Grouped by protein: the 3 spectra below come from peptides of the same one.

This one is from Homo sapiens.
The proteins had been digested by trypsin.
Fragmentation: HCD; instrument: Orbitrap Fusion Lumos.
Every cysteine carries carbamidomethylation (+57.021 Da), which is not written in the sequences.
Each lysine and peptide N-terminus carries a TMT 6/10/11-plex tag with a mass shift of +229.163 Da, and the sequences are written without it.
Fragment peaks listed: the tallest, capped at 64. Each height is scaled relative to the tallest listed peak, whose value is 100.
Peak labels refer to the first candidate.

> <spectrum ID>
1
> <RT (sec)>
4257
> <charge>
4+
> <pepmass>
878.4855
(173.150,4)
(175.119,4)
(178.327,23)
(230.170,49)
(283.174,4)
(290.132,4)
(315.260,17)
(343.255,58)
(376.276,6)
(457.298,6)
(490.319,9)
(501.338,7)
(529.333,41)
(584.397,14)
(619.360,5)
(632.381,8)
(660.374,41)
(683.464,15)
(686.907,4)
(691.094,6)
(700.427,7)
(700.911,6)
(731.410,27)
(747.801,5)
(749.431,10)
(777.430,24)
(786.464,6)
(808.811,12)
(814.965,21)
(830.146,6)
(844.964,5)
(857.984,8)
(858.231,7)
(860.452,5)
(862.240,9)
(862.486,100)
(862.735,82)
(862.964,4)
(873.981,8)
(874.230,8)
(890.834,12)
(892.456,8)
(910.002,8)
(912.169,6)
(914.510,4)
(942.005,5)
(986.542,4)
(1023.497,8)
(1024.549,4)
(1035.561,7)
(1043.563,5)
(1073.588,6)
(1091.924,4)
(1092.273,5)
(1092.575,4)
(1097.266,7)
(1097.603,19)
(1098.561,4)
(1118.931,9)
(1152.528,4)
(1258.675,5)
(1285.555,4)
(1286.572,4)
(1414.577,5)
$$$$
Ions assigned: y1 +K = 376.28 | y2 +N = 490.32 | y3 +E = 619.36 | y5 +GT = 777.43 | y6 +D = 892.46 | y7 +M = 1023.50 | y8 +E = 1152.53 | y12++ = 942.01 | b1 +L = 343.26 | b2 +N = 457.30 | b5 +VTE = 786.46 | b6 +Q = 914.51 | b7 +E = 1043.56 | b8++ +K = 700.91 | b10++ +ID = 814.97 | b12+++ +KL = 700.43 | b13+++ +M[+15.9949] = 749.43 | b15+++ +IE = 830.15 | b17+++ +MD = 912.17 | y12-CH4SO++ = 910.00 | a1 = 315.26 | p-CH4SO++++ = 862.49 | p-H2O++++ = 873.98 | p-NH3++++ = 874.23 | intact tag = 230.17 | p-CH4SO++++ isotope = 862.74
Best match: LNVTEQEKIDKLM[+15.9949]IEMDGTENK [98%]

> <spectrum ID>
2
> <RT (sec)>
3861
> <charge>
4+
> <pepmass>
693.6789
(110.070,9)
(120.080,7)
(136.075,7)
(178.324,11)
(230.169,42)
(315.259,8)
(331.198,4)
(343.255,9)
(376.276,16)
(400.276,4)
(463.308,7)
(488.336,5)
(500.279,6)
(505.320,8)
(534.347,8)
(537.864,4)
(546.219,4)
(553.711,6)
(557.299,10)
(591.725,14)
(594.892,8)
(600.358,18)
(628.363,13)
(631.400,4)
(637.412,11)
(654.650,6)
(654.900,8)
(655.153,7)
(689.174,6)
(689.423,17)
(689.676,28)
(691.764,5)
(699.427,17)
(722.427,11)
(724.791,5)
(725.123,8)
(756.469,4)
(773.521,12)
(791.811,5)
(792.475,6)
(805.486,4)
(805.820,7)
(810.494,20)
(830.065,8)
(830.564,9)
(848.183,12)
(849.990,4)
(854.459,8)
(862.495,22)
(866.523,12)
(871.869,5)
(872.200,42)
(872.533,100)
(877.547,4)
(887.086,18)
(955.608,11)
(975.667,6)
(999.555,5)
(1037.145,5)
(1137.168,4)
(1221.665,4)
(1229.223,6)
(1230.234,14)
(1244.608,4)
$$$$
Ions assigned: y1 +K = 376.28 | y2 +E = 505.32 | y4 +IK = 975.67 | y4++ = 488.34 | y5++ +V = 537.86 | y6++ +N = 594.89 | y7++ +K = 773.52 | y8++ +L = 830.07 | y8+++ = 553.71 | y9++ +N = 887.09 | y9+++ = 591.73 | y10++ +H = 955.61 | y10+++ = 637.41 | y11++ +Y = 1037.15 | y11+++ = 691.76 | y12+++ +V = 724.79 | y15+++ +GAE = 810.49 | b1 +I = 343.26 | b2 +G = 400.28 | b4 +AE = 600.36 | b5 +V = 699.43 | b6 +Y = 862.50 | b7 +H = 999.56 | b7++ = 500.28 | b8++ +N = 557.30 | b10++ +LK = 792.48 | b14+++ = 756.47 | a1 = 315.26 | p-H2O++++ = 689.17 | p-NH3++++ = 689.42 | imm. H = 110.07 | imm. Y = 136.08 | intact tag = 230.17 | p-NH3++++ isotope = 689.68 | y12+++ isotope = 725.12 | y8++ isotope = 830.56
Best match: IGAEVYHNLKNVIKEK [99%]

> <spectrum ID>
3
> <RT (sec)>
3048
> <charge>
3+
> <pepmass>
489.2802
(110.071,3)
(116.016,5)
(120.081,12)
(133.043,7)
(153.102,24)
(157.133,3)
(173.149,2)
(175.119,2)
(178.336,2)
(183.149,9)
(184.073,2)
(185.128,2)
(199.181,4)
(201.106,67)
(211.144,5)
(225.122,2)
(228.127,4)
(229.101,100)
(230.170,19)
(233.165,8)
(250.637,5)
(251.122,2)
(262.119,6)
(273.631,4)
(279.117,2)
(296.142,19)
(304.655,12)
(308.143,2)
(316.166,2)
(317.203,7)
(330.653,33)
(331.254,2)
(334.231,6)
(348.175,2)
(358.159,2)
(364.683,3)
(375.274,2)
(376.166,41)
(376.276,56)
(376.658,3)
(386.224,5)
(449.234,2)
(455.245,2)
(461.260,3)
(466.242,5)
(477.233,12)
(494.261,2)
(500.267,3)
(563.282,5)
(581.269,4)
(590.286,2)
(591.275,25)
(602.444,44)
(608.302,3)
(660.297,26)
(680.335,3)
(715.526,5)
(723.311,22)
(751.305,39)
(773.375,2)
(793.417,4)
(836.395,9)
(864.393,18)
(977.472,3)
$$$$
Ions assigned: y1 +K = 376.28 | y3 +LL = 602.44 | y4 +L = 715.53 | b1 +S = 317.20 | b2 +C = 477.23 | b3 +N = 591.28 | b4 +C = 751.31 | b5 +L = 864.39 | b6 +L = 977.47 | a2 = 449.23 | a3 = 563.28 | a4 = 723.31 | a5 = 836.40 | imm. C(cam) = 133.04 | intact tag = 230.17
Best match: SCNCLLLK [99%]

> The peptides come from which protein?
Alpha-enolase (ENO1, P06733).

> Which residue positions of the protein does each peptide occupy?
LNVTEQEKIDKLMIEMDGTENK (82-103), IGAEVYHNLKNVIKEK (184-199), SCNCLLLK (336-343).

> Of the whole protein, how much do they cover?
Coverage by residue: 46 of 434 (11%).